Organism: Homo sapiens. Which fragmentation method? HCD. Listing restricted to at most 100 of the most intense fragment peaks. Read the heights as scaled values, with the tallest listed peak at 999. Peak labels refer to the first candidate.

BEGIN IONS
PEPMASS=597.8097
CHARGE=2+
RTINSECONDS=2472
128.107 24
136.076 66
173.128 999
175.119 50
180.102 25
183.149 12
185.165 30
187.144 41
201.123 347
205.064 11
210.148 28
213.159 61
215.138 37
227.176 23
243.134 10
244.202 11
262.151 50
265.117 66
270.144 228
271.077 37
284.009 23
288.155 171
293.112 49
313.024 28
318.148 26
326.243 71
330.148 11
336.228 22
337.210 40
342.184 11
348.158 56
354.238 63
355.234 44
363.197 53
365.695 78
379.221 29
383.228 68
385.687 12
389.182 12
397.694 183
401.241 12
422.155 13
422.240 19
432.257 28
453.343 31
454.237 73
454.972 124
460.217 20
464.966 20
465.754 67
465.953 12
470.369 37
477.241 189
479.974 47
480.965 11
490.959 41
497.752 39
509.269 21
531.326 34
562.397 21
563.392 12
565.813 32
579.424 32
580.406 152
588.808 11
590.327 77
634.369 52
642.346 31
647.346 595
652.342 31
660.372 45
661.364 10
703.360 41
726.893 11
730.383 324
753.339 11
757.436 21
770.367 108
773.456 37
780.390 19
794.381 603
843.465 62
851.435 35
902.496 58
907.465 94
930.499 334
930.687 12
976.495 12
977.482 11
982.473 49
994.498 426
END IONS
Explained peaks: 173.128 a2, 794.381 y7, 647.346 y6, 994.498 y9, 201.123 b2, 930.499 y9-CH4SO, 730.383 y7-CH4SO, 270.144 b3-H2O, 477.241 y4, 397.694 y7++, 288.155 b3, 907.465 y8, 365.695 y7-CH4SO++, 590.327 y5, 454.237 y8++, 383.228 b4-H2O, 465.754 y9-CH4SO++, 843.465 y8-CH4SO, 348.158 SIM(ox) internal, 363.197 y3, 262.151 y2, 175.119 y1, 497.752 y9++, 565.813 parent-CH4SO++, 318.148 IM(ox)G internal, 460.217 y4-NH3, 422.240 y8-CH4SO++, 401.241 b4, 389.182 y7-NH3++, 976.495 y9-H2O, 330.148 SIM(ox)-H2O internal, 205.064 M(ox)G internal, 588.808 parent-H2O++
Leading candidate: SISIM(ox)GLNTSR (99%)
Modifications: oxidation on M5 | Chemical formula: C48H87N15O18S | Monoisotopic mass: 1193.6074 Da | Intensity explained: 72% | Backbone bonds with an ion: 9 of 10 | Source protein: Melanoma-associated antigen E1 (MAGEE1, Q9HCI5) | Protein positions: 470-480 | Order not shown by the fragments: S1-I2